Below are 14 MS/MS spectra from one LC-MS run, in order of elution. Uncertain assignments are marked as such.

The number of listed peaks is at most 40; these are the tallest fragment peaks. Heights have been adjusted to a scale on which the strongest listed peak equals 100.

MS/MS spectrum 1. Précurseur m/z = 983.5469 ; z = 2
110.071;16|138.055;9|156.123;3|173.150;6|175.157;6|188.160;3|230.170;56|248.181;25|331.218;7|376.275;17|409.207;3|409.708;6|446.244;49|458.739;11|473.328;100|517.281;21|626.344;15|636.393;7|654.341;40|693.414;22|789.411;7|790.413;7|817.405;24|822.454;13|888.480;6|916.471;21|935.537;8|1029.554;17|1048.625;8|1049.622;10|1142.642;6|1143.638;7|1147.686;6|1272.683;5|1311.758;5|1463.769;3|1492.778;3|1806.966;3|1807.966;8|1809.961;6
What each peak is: 376.275 (y(1) +K(tmt)); 473.328 (y(2) +P); 636.393 (y(3) +Y); 693.414 (y(4) +G); 822.454 (y(5) +E); 935.537 (y(6) +I); 1048.625 (y(7) +L); 1147.686 (y(8) +V); 331.218 (b(1) +(tmt)-T); 446.244 (b(2) +D); 517.281 (b(3) +A); 654.341 (b(4) +H); 817.405 (b(5) +Y); 916.471 (b(6) +V); 458.739 (b(6)^2+); 1029.554 (b(7) +L); 1142.642 (b(8) +I); 626.344 (a(4)); 789.411 (a(5)); 888.480 (a(6)); 110.071 (H immonium); 230.170 (cleaved tag); 790.413 (a(5) 13C); 1049.622 (y(7) 13C); 1143.638 (b(8) 13C)
Best hit: (tmt)-TDAHYVLIEGYPK(tmt) isolated at M+2
How sure: high, 99%
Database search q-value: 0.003 | From protein: Hemopexin (hpxb, I3K1M4) | Residues: 320-332 | Protein's organism: Oreochromis niloticus | Stretches of unproven order: none

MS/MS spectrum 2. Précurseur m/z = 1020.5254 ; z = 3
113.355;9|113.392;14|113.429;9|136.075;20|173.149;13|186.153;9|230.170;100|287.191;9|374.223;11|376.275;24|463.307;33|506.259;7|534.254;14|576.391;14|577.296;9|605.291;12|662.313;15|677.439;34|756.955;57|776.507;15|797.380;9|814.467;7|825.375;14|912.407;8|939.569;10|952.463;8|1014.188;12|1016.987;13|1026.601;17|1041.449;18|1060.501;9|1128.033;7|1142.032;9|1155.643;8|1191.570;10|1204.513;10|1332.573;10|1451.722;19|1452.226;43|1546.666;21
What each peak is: 376.275 (y(1) +K(tmt)); 463.307 (y(2) +S); 576.391 (y(3) +L); 677.439 (y(4) +T); 776.507 (y(5) +V); 939.569 (y(6) +Y); 1026.601 (y(7) +S); 1155.643 (y(8) +E); 756.955 (y(9)^2+ +K(tmt)); 814.467 (y(10)^2+ +D); 287.191 (b(1) +(tmt)-G); 374.223 (b(2) +S); 534.254 (b(3) +C(cam)); 605.291 (b(4) +A); 662.313 (b(5) +G); 825.375 (b(6) +Y); 912.407 (b(7) +S); 1041.449 (b(8) +E); 1204.513 (b(9) +Y); 1332.573 (b(10) +Q); 1546.666 (b(12) +VD); 952.463 (b(13)^2+ +K(tmt)); 1016.987 (b(14)^2+ +E); 1060.501 (b(15)^2+ +S); 1142.032 (b(16)^2+ +Y); 1191.570 (b(17)^2+ +V); 506.259 (a(3)); 577.296 (a(4)); 797.380 (a(6)); 1014.188 (parent-H2O^3+); 136.075 (Y immonium); 230.170 (cleaved tag)
Best hit: (tmt)-GSC(cam)AGYSEYQVDK(tmt)ESYVTLSK(tmt) isolated at M+1
How sure: high, 99%
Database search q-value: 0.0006 | Stretches of unproven order: none

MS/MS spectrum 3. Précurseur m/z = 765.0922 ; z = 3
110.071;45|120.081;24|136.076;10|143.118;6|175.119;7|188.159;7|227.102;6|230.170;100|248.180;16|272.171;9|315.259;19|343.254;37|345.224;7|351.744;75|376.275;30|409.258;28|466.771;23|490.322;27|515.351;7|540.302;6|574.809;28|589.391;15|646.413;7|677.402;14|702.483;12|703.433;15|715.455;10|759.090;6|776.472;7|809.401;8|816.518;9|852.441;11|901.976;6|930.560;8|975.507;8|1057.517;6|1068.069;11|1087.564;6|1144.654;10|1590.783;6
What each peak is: 376.275 (y(1) +K(tmt)); 702.483 (y(4) +GLR); 351.744 (y(4)^2+); 409.258 (y(5)^2+ +D); 466.771 (y(6)^2+ +D); 574.809 (y(8)^2+ +TD); 852.441 (y(14)^2+); 901.976 (y(15)^2+ +V); 975.507 (y(16)^2+ +F); 343.254 (b(1) +(tmt)-L); 490.322 (b(2) +F); 589.391 (b(3) +V); 646.413 (b(4) +G); 703.433 (b(5) +G); 816.518 (b(6) +L); 930.560 (b(7) +N); 1144.654 (b(9) +VD); 1590.783 (b(13)); 515.351 (y(2)-NH3); 315.259 (a(1)); 120.081 (F immonium); 230.170 (cleaved tag)
Best hit: (tmt)-LFVGGLNVDTDDDGLRK(tmt) isolated at M+1
How sure: high, 99%
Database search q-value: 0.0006 | From protein: Heterogeneous nuclear ribonucleoprotein A0b (LOC100695023, A0A669CDA0) | Residues: 8-24 | Protein's organism: Oreochromis niloticus | Stretches of unproven order: V8-D9, T10-D11, G14-R16

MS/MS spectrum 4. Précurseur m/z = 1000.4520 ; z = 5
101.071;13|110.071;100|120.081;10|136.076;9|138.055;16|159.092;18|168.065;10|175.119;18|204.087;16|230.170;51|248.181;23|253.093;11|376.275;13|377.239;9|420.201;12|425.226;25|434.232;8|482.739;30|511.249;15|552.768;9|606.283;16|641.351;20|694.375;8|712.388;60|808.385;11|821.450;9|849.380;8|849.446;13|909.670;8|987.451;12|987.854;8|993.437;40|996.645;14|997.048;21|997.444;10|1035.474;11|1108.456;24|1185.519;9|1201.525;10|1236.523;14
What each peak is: 175.119 (y(1) +R); 420.201 (y(3) +MN); 606.283 (y(4) +W); 849.380 (y(6) +GW); 993.437 (y(8) +GS); 1108.456 (y(9) +D); 1236.523 (y(10) +Q); 1201.525 (y(18)^2+); 377.239 (b(1) +(tmt)-F); 641.351 (b(3) +YT); 712.388 (b(4) +A); 849.446 (b(5) +H); 425.226 (b(5)^2+); 482.739 (b(6)^2+ +N(deam)); 511.249 (b(7)^2+ +G); 694.375 (b(4)-H2O); 821.450 (a(5)); 996.645 (parent-NH3^5+); 253.093 (internal HN(deam)); 101.071 (Q immonium); 110.071 (H immonium); 120.081 (F immonium); 136.076 (Y immonium); 159.092 (W immonium); 230.170 (cleaved tag)
Best hit: (tmt)-FYTAHN(deam)GM(ox)QFSTFDK(tmt)DNDK(tmt)YDGNC(cam)AQQDGSGWWMNR isolated at M+2
How sure: fairly high, 90%
From protein: Fibrinogen gamma chain (FGG, I3JVB3) | Residues: 323-358 | Protein's organism: Oreochromis niloticus | Stretches of unproven order: Y2-T3, M8-D18, K19-Q26, G29-S30, G31-W32, M34-N35

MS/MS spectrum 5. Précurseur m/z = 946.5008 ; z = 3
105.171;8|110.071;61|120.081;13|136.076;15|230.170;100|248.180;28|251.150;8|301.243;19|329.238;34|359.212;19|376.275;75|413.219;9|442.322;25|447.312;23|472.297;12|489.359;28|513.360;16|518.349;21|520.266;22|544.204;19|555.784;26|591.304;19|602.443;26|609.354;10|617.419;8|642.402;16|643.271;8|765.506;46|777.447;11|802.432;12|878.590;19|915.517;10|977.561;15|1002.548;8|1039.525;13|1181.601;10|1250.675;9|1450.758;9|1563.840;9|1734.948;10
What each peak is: 376.275 (y(1) +K(tmt)); 489.359 (y(2) +I); 602.443 (y(3) +L); 765.506 (y(4) +Y); 878.590 (y(5) +L); 359.212 (b(1) +(tmt)-E); 472.297 (b(2) +L); 609.354 (b(3) +H); 413.219 (b(5)^2+ +SE); 1039.525 (b(7) +VD); 520.266 (b(7)^2+); 555.784 (b(8)^2+ +A); 1181.601 (b(9) +A); 591.304 (b(9)^2+); 251.150 (internal LH); 110.071 (H immonium); 120.081 (F immonium); 136.076 (Y immonium); 230.170 (cleaved tag)
Best hit: (tmt)-ELHSEVDAAFSYENHLYLIK(tmt) isolated at M+1
How sure: fairly high, 95%
Other possibilities: (tmt)-ELHSEVDAAFSYEN(deam)HLYLIK(tmt) - very low, 5%
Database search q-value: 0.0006 | From protein: Hemopexin (hpxa, A0A669C9W7) | Residues: 405-424 | Protein's organism: Oreochromis niloticus | Stretches of unproven order: S4-E5, V6-D7, F10-H15

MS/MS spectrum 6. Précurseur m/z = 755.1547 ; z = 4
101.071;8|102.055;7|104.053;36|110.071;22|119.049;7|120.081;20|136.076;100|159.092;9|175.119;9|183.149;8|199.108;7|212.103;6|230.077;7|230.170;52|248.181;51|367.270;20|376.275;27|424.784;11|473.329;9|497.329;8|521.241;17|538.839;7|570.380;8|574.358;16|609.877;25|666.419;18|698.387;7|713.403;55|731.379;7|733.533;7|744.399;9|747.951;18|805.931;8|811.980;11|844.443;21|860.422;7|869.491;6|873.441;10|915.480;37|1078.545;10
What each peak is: 376.275 (y(1) +K(tmt)); 733.533 (y(2) +K(tmt)); 367.270 (y(2)^2+); 424.784 (y(3)^2+ +D); 538.839 (y(5)^2+ +ID); 574.358 (y(6)^2+ +A); 609.877 (y(7)^2+ +A); 666.419 (y(8)^2+ +L); 747.951 (y(9)^2+ +Y); 811.980 (y(11)^2+ +GA); 869.491 (y(12)^2+ +D); 497.329 (b(3) +(tmt)-GPI); 713.403 (b(5) +TD); 844.443 (b(6) +M); 915.480 (b(7) +A); 1078.545 (b(8) +Y); 230.077 (internal ND); 104.053 (M immonium); 136.076 (Y immonium); 230.170 (cleaved tag)
Best hit: (tmt)-GPITDMAYSNDGAYLAAIDDK(tmt)K(tmt) isolated at M+1
How sure: fairly high, 95%
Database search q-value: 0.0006 | From protein: WD repeat domain 1 (WDR1, I3KX23) | Residues: 490-511 | Protein's organism: Oreochromis niloticus | Stretches of unproven order: G1-I3, T4-D5, S9-N10, G12-A13, I18-D19

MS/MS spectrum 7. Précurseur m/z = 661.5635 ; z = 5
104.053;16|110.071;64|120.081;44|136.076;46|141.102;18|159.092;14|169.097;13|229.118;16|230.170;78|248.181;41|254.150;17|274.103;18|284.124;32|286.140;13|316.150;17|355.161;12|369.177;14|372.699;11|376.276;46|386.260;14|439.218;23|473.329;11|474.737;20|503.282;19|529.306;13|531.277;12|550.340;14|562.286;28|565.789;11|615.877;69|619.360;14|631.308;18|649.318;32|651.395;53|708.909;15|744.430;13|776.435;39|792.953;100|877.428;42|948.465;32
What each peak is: 376.276 (y(1) +K(tmt)); 550.340 (y(3) +SS); 776.435 (y(5) +PE); 615.877 (y(7)^2+ +PK(tmt)); 651.395 (y(8)^2+ +A); 708.909 (y(9)^2+ +D); 744.430 (y(10)^2+ +A); 792.953 (y(11)^2+ +P); 562.286 (b(4)); 649.318 (b(5) +S); 877.428 (b(7) +LD); 948.465 (b(8) +A); 631.308 (b(5)-H2O); 141.102 (internal PA-CO); 169.097 (internal PA); 229.118 (internal LD); 274.103 (internal GDT); 284.124 (internal PAD); 286.140 (internal LGD); 316.150 (internal SLD); 355.161 (internal PADA); 104.053 (M immonium); 230.170 (cleaved tag)
Best hit: (tmt)-GGSMSLDALSALGDTLPADAPK(tmt)PESSK(tmt) isolated at M+1
How sure: fairly high, 90%
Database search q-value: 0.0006 | From protein: Calpastatin (cast, A0A669BSY3) | Residues: 595-621 | Protein's organism: Oreochromis niloticus | Stretches of unproven order: G1-M4, L6-D7, L9-L16, P21-K22, P23-E24

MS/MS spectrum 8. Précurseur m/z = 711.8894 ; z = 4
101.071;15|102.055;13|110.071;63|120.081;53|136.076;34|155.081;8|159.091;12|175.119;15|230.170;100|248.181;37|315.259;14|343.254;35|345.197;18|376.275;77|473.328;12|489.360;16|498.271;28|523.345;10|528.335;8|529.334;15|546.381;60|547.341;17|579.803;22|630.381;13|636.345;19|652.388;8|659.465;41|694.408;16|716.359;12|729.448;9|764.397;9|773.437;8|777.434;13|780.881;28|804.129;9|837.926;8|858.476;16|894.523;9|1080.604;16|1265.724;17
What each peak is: 376.275 (y(1) +K(tmt)); 489.360 (y(2) +L); 546.381 (y(3) +G); 659.465 (y(4) +I); 529.334 (y(8)^2+); 345.197 (b(1) +(tmt)-N(deam)); 858.476 (b(6)); 498.271 (b(7)^2+ +H); 579.803 (b(8)^2+ +Y); 636.345 (b(9)^2+ +I); 716.359 (b(10)^2+ +C(cam)); 780.881 (b(11)^2+ +E); 101.071 (Q immonium); 102.055 (E immonium); 110.071 (H immonium); 136.076 (Y immonium); 230.170 (cleaved tag)
Best hit: (tmt)-N(deam)GLLTEHYIC(cam)EINGQNVIGLK(tmt)
How sure: high, 99%
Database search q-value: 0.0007 | From protein: Syndecan binding protein (syntenin) 2 (sdcbp2, I3IZL9) | Residues: 236-256 | Protein's organism: Oreochromis niloticus | Stretches of unproven order: G2-E6, I12-N13, G14-V17

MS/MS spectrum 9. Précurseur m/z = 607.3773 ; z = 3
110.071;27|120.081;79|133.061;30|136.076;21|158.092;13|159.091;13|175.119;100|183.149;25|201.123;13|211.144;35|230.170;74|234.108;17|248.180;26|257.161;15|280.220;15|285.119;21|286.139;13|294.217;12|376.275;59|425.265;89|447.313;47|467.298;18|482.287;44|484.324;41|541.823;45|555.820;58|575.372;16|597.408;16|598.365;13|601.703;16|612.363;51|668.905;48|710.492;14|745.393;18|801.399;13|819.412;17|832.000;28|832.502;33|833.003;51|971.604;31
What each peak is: 175.119 (y(1) +R); 484.324 (y(4) +PLV); 597.408 (y(5) +L); 710.492 (y(6) +L); 971.604 (y(8) +NF); 294.217 (b(1)^2+ +(tmt)-K(tmt)); 425.265 (b(3)^2+ +FN(deam)); 482.287 (b(4)^2+ +N); 555.820 (b(5)^2+ +F); 612.363 (b(6)^2+ +L); 668.905 (b(7)^2+ +L); 158.092 (y(1)-NH3); 257.161 (y(2)-NH3); 467.298 (y(4)-NH3); 832.502 (b(3)-NH3); 601.703 (parent-NH3^3+); 183.149 (internal LP-CO); 211.144 (internal LP); 120.081 (F immonium); 230.170 (cleaved tag)
Best hit: (tmt)-K(tmt)FN(deam)NFLLPLVR
How sure: high, 98%
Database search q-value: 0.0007 | From protein: Myeloid-specific peroxidase (mpx, I3J6I9) | Residues: 194-204 | Protein's organism: Oreochromis niloticus | Stretches of unproven order: F2-N3, P8-V10

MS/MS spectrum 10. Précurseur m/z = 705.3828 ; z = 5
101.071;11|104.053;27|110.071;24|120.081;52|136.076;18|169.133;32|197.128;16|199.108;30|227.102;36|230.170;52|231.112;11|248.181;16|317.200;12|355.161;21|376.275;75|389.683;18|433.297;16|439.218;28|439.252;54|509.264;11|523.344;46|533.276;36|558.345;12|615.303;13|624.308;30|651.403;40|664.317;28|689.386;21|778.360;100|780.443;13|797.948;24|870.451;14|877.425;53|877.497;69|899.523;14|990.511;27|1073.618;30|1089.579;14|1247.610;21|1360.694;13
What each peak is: 376.275 (y(1) +K(tmt)); 523.344 (y(2) +F); 651.403 (y(3) +Q); 780.443 (y(4) +E); 877.497 (y(5) +P); 439.252 (y(5)^2+); 1073.618 (y(7) +PV); 317.200 (b(1) +(tmt)-S); 533.276 (b(3) +SE); 664.317 (b(4) +M); 778.360 (b(5) +N); 877.425 (b(6) +V); 990.511 (b(7) +L); 1089.579 (b(8) +V); 169.133 (internal VP-CO); 197.128 (internal VP); 199.108 (internal PE-CO); 227.102 (internal PE); 355.161 (internal PEQ); 870.451 (internal PNK(tmt)DGE); 101.071 (Q immonium); 104.053 (M immonium); 120.081 (F immonium); 230.170 (cleaved tag)
Best hit: (tmt)-SSEMNVLVPNK(tmt)DGEFTEIPVPEQFK(tmt) isolated at M+1
How sure: fairly high, 95%
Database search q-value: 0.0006 | From protein: Adenylyl cyclase-associated protein (CAP1, I3K7S3) | Residues: 431-455 | Protein's organism: Oreochromis niloticus | Stretches of unproven order: S2-E3, P9-I18, P19-V20

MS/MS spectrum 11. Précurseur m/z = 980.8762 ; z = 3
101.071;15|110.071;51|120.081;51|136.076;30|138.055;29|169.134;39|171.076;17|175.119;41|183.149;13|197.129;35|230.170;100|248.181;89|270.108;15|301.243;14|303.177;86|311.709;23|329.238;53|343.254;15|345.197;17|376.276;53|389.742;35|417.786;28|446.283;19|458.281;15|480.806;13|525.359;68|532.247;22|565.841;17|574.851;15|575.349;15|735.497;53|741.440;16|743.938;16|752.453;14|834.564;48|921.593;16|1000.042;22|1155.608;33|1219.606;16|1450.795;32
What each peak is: 175.119 (y(1) +R); 303.177 (y(2) +Q); 532.247 (y(4) +ND); 1219.606 (y(11)); 329.238 (b(1) +(tmt)-V); 525.359 (b(3) +PV); 735.497 (b(5) +PL); 834.564 (b(6) +V); 921.593 (b(7) +S); 1155.608 (y(11)-CH4SO); 1450.795 (y(14)-CH4SO); 301.243 (a(1)); 101.071 (Q immonium); 230.170 (cleaved tag)
Best hit: (tmt)-VPVPLVSGTSASTPVVGGM(ox)LSLINDQR isolated at M+1
How sure: fairly high, 90%
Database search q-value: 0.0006 | From protein: Tripeptidyl-peptidase 1 (TPP1, A0A669D741) | Residues: 466-492 | Protein's organism: Oreochromis niloticus | Stretches of unproven order: P2-V3, P4-L5, G8-V16, G17-I23, N24-D25

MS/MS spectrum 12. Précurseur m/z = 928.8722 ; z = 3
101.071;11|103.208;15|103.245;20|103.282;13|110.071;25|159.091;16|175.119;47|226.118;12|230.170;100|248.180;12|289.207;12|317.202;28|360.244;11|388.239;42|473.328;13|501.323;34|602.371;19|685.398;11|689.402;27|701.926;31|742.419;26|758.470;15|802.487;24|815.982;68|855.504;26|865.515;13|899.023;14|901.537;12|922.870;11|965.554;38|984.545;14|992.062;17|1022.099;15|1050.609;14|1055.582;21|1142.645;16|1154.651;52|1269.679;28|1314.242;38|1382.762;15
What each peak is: 175.119 (y(1) +R); 685.398 (y(6)); 742.419 (y(7) +G); 855.504 (y(8) +I); 1055.582 (y(10) +GE(me)); 1154.651 (y(11) +V); 1269.679 (y(12) +D); 1382.762 (y(13) +I); 899.023 (y(15)^2+ +GK(tmt)); 992.062 (y(16)^2+ +W); 1142.645 (y(19)^2+ +TSL); 317.202 (b(1) +(tmt)-S); 388.239 (b(2) +A); 501.323 (b(3) +I); 602.371 (b(4) +T); 689.402 (b(5) +S); 802.487 (b(6) +L); 701.926 (b(9)^2+ +WGK(tmt)); 758.470 (b(10)^2+ +I); 815.982 (b(11)^2+ +D); 865.515 (b(12)^2+ +V); 965.554 (b(14)^2+ +GE(me)); 1022.099 (b(15)^2+ +I); 1050.609 (b(16)^2+ +G); 289.207 (a(1)); 360.244 (a(2)); 473.328 (a(3)); 922.870 (parent-H2O^3+); 226.118 (internal PQ); 101.071 (Q immonium); 159.091 (W immonium); 230.170 (cleaved tag)
Best hit: (tmt)-SAITSLWGK(tmt)IDVGE(me)IGPQALTR
How sure: medium, 70%

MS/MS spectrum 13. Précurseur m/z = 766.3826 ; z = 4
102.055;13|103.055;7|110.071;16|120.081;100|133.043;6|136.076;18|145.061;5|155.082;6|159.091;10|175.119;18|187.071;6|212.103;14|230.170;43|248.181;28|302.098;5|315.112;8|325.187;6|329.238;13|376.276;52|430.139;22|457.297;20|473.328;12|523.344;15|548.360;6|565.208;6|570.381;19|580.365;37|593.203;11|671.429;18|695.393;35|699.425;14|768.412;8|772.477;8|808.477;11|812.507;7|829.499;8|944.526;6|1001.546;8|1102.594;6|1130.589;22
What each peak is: 376.276 (y(1) +K(tmt)); 523.344 (y(2) +F); 580.365 (y(3) +G); 695.393 (y(4) +D); 808.477 (y(5) +I); 329.238 (b(1) +(tmt)-V); 457.297 (b(2) +Q); 570.381 (b(3) +L); 671.429 (b(4) +T); 772.477 (b(5) +T); 829.499 (b(6) +G); 944.526 (b(7) +N(deam)); 1001.546 (b(8) +G); 1130.589 (b(9) +E); 1102.594 (a(9)); 155.082 (internal PG); 187.071 (internal GE); 302.098 (internal N(deam)GE); 315.112 (internal PGC(cam)); 430.139 (internal PGC(cam)D); 593.203 (internal PGC(cam)DY); 102.055 (E immonium); 120.081 (F immonium); 133.043 (C(cam) immonium); 136.076 (Y immonium); 230.170 (cleaved tag)
Best hit: (tmt)-VQLTTGN(deam)GEPGC(cam)DYINASFIDGFK(tmt)
How sure: high, 99%
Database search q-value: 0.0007 | From protein: Receptor-type tyrosine-protein phosphatase C (ptprc, I3JV28) | Residues: 755-778 | Protein's organism: Oreochromis niloticus | Stretches of unproven order: P10-F19

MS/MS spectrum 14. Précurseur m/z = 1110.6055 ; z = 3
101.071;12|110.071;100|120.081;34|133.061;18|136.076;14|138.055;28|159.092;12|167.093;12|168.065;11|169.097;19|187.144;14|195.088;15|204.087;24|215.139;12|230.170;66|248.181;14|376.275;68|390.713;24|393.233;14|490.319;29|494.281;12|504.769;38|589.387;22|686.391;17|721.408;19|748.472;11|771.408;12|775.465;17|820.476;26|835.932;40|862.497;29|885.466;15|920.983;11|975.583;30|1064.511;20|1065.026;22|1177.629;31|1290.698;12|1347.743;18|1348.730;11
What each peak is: 376.275 (y(1) +K(tmt)); 490.319 (y(2) +N); 589.387 (y(3) +V); 775.465 (y(4) +W); 862.497 (y(5) +S); 975.583 (y(6) +I); 393.233 (b(1) +(tmt)-Y); 494.281 (b(2) +T); 721.408 (b(4) +LN); 820.476 (b(5) +V); 1177.629 (b(8) +LED); 1347.743 (b(10) +LG); 771.408 (b(12)^2+ +HG); 835.932 (b(13)^2+ +E); 885.466 (b(14)^2+ +V); 920.983 (b(15)^2+ +A); 167.093 (internal GH-CO); 187.144 (internal TL-CO); 195.088 (internal GH); 215.139 (internal TL); 110.071 (H immonium); 136.076 (Y immonium); 159.092 (W immonium); 230.170 (cleaved tag)
Best hit: (tmt)-YTLNVLEDLGHGEVAGDDLIISWVNK(tmt) isolated at M+1
How sure: high, 99%
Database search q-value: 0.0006 | From protein: Plastin-3 (PLS3, A0A669BV57) | Residues: 517-542 | Protein's organism: Oreochromis niloticus | Stretches of unproven order: L3-N4, L6-D8, L9-G10, H11-G12, G16-I20

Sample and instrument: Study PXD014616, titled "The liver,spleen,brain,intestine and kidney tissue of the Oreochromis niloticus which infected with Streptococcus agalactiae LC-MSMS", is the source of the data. The sample comes from Oreochromis niloticus niloticus. The sample: fraction: 10. The peptides result from digestion with trypsin. Acquisition: HCD on Q Exactive.